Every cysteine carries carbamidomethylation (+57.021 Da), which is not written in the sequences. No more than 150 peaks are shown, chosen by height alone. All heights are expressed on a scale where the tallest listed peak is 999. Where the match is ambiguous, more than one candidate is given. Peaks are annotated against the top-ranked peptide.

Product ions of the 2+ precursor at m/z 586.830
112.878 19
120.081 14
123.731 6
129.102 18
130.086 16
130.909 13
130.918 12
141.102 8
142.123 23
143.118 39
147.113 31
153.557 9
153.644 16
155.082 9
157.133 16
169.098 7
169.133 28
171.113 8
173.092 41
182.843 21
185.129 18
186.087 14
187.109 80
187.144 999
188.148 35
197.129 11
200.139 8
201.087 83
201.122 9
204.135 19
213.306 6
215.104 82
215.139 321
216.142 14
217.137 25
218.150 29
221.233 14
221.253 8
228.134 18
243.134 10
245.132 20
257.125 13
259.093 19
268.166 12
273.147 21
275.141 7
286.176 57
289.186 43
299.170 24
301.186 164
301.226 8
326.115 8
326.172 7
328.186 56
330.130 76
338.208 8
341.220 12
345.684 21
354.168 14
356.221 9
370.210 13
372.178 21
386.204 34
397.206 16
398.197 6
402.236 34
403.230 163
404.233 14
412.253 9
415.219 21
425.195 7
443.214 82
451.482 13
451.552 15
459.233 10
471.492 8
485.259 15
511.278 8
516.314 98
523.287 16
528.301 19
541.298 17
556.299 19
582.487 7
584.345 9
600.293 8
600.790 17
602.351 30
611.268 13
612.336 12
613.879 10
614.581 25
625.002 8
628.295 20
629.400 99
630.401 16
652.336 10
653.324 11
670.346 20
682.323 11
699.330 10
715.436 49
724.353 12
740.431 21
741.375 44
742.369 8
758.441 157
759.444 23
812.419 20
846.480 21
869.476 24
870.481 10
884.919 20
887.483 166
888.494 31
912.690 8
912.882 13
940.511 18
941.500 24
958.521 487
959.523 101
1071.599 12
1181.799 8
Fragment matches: y1 147.113, y2 218.150, y3 289.186, y4 403.230, y5 516.314, y6 629.400, y7 758.441, y8 887.483, y9 958.521, y10 1071.599, b2 215.139, b3 286.176, b4 415.219, y1-H2O 129.102, y1-NH3 130.086, y2-H2O 200.139, y2-NH3 201.122, y4-NH3 386.204, y7-H2O 740.431, y8-H2O 869.476, y9-H2O 940.511, y9-NH3 941.500, b2-H2O 197.129, b3-H2O 268.166, b4-H2O 397.206, a2 187.144, int. LA-CO 157.133, int. AE-CO 173.092, int. LA 185.129, int. NA 186.087, int. AE 201.087, int. IN 228.134, int. EL 243.134, int. NAA 257.125, int. EE 259.093, int. INA 299.170, int. AEE 330.130, int. LIN 341.220, int. EEL-H2O 354.168, int. INAA 370.210, int. EEL 372.178, int. LINA 412.253, int. LAEE 443.214, int. EELI 485.259, a2 13C 188.148, b2 13C 216.142, y4 13C 404.233, y6 13C 630.401, y7 13C 759.444, y8-H2O 13C 870.481, y8 13C 888.494, y9 13C 959.523
Candidates: {"TLAEELINAAK": "99%"}
Mods: none; Formula: C51H89N13O18; Calculated mass: 1171.6449 Da; Matched intensity: 72%; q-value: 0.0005; Source protein: Small ribosomal subunit protein uS7 (RPS5, P26783); Position in protein: 193-203; Termini: one end was not made by the enzyme; Residues the ladder does not order: none

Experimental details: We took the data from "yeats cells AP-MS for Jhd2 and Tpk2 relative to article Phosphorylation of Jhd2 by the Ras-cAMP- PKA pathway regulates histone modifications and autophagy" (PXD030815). The specimen is from Saccharomyces cerevisiae. Sample details: material: affinity-purified protein complexes from cell lysate; medium: YPD rich medium; time: grown to OD600 1.0; extract: anti-FLAG or IgG bead affinity purification, on-bead trypsin digest. The digest was prepared with trypsin. The fragmentation method was HCD, and the measurements were made on Q Exactive HF.